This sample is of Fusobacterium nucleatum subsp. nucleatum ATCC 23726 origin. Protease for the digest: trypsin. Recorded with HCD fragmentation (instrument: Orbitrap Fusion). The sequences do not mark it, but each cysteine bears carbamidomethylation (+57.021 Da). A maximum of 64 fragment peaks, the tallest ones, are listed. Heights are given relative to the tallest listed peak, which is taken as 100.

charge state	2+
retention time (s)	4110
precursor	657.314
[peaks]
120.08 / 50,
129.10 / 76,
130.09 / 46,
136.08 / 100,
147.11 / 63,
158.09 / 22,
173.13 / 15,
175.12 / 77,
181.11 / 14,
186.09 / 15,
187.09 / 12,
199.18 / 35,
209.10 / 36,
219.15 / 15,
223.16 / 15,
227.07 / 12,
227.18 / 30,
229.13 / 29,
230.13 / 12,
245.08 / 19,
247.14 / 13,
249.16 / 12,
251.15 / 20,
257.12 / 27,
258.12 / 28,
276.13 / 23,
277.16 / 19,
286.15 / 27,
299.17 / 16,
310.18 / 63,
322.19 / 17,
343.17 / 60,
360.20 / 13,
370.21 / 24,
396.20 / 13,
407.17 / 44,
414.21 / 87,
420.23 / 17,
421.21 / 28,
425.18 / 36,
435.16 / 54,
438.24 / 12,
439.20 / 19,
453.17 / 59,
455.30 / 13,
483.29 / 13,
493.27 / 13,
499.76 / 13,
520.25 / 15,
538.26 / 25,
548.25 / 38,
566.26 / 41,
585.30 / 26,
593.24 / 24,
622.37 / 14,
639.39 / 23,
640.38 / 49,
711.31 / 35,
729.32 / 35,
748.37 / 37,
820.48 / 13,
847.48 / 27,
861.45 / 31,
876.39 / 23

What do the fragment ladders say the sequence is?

In neutral form, the 2+ precursor at m/z 657.314 has a mass of 1312.613 Da.

Start at 19.018 (water plus a proton) and follow the y series from the C-terminus:
y1 147.11: +128.09 = K
y2 310.18: +163.07 = Y
y3 438.24: +128.06 = Q
y4 585.30: +147.06 = F
y5 748.37: +163.07 = Y
y6 861.45: +113.08 = L/I
MH+ exceeds the last y ion by 452.17, corresponding to an unread stretch

From a start of one proton (1.007), the b ions read from the N-terminal end:
b2 245.08: +244.07 = a gap consistent with D + E, or M(+15.99) + P
b4 453.17: +208.09 = a gap consistent with A + H
b5 566.26: +113.09 = L/I
b6 729.32: +163.06 = Y
b7 876.39: +147.07 = F
Beyond the last b ion, up to the whole peptide (MH+, less water): 419.22 = an unread stretch

The steps fix <244.07><208.09>LYFQYK, where a mass stands for residues that they leave open. L stands for leucine or isoleucine, which have the same mass.

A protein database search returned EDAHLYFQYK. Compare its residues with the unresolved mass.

244.07 = ED (calculated 244.070)
208.09 = AH (calculated 208.096)
Total: 1312.609 Da calculated, 1312.613 Da from the precursor.

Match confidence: 99%
Peak labels: 120.08 Imm-F | 129.10 y1-H2O | 130.09 y1-NH3 | 136.08 Imm-Y | 147.11 y1 | 181.11 internal AH-CO | 209.10 internal AH | 223.16 internal HL-CO | 227.07 b2-H2O | 245.08 b2 | 249.16 internal LY-CO | 251.15 internal HL | 276.13 internal FQ | 277.16 internal LY | 310.18 y2 | 322.19 internal AHL | 420.23 y3-H2O | 421.21 y3-NH3 | 425.18 a4 | 435.16 b4-H2O | 438.24 y3 | 439.20 internal YFQ | 453.17 b4 | 499.76 y7²⁺ | 538.26 a5 | 548.25 b5-H2O | 566.26 b5 | 585.30 y4 | 711.31 b6-H2O | 729.32 b6 | 748.37 y5 | 861.45 y6 | 876.39 b7